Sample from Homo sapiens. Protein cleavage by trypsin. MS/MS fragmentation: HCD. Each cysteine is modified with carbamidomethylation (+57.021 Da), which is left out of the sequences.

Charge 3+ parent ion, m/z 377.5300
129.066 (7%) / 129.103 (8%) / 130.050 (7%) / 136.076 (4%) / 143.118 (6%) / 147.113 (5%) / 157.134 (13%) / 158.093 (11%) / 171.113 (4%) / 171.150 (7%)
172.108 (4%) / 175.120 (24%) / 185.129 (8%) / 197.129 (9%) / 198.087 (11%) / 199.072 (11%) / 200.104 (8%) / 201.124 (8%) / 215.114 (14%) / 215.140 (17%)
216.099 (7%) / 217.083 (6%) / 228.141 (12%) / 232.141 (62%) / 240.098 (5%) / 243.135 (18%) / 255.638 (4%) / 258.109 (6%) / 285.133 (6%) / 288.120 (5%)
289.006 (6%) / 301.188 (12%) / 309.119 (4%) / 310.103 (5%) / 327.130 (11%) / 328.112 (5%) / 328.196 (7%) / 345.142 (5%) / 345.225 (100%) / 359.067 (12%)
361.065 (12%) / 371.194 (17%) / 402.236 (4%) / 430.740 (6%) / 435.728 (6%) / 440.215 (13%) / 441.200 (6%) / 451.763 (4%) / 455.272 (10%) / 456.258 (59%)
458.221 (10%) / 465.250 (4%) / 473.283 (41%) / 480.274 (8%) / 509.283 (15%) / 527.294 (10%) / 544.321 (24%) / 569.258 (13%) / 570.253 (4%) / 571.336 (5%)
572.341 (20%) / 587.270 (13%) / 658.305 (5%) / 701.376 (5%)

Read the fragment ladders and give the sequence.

The precursor m/z of 377.5300 at charge 3+ translates to a neutral mass of 1129.568 Da.

Series: y; read from: C-terminus; start: water plus a proton (19.018):
y1 175.120: +156.102 = R
y2 232.141: +57.021 = G
y3 345.225: +113.084 = L/I
y4 473.283: +128.058 = Q
y5 544.321: +71.038 = A
Difference between MH+ and the last y ion: 586.25 = a gap (residues unknown)

Here is the b series, read from the N-terminus and starting from a proton (1.007):
b2 243.135: +242.128 = a gap consistent with E + L/I, or K + N
b3 371.194: +128.059 = Q
b4 458.221: +87.027 = S
b5 587.270: +129.049 = E
b6 658.305: +71.035 = A

Result: (242.128 Da)QSEAQLGR, incomplete where a mass is shown. Mass does not tell L from I, so L stands for either.

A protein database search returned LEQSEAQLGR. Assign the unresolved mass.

- LE: calculated 242.127, observed 242.128
The whole peptide comes to 1129.573 Da, against 1129.568 measured.

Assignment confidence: 99%
Assigned peaks:
175.120  y1 +R
232.141  y2 +G
345.225  y3 +L
473.283  y4 +Q
544.321  y5 +A
243.135  b2 +LE
371.194  b3 +Q
458.221  b4 +S
587.270  b5 +E
658.305  b6 +A
158.093  y1-NH3
215.114  y2-NH3
328.196  y3-NH3
455.272  y4-H2O
456.258  y4-NH3
527.294  y5-NH3
435.728  y8-H2O^2+
440.215  b4-H2O
441.200  b4-NH3
569.258  b5-H2O
215.140  a2
143.118  internal LG-CO
171.113  internal LG
172.108  internal AQ-CO
198.087  internal QS-H2O
199.072  internal SE-H2O
200.104  internal AQ
216.099  internal QS
217.083  internal SE
240.098  internal EQ-H2O
258.109  internal EQ
288.120  internal SEA
327.130  internal EQS-H2O
345.142  internal EQS